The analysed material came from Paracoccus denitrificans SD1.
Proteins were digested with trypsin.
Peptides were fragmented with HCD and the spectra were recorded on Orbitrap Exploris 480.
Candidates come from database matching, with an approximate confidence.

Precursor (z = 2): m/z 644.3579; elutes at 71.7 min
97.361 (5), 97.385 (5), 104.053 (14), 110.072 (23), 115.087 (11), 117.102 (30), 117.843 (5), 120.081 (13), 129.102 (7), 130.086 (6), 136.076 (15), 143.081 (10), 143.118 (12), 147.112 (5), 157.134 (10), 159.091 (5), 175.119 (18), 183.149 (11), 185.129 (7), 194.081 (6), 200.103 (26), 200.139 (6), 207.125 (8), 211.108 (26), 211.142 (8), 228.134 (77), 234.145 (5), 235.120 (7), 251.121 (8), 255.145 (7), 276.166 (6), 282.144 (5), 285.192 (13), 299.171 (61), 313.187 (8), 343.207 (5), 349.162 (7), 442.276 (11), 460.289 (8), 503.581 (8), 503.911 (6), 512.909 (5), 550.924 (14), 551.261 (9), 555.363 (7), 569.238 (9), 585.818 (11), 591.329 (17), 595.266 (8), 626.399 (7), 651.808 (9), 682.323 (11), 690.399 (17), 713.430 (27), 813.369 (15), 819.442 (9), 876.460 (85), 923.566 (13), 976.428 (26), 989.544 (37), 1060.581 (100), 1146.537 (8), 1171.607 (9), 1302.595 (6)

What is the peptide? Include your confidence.
VQALGEVMALTR (prob. 0.99)

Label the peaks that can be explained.
y10 (1060.581); y8 (876.460); b2 (228.134); b3 (299.171); y9 (989.544); internal QA (200.103); b2-NH3 (211.108); y1 (175.119); y5 (591.329); y6 (690.399); M immonium (104.053); y11-H2O²⁺ (585.818); y4-H2O (442.276); internal AL-CO (157.134); y7 (819.442); y11-NH3 (1171.607); internal QAL (313.187); y4 (460.289); internal AL (185.129); a2 (200.139); y2 (276.166); b3-NH3 (282.144)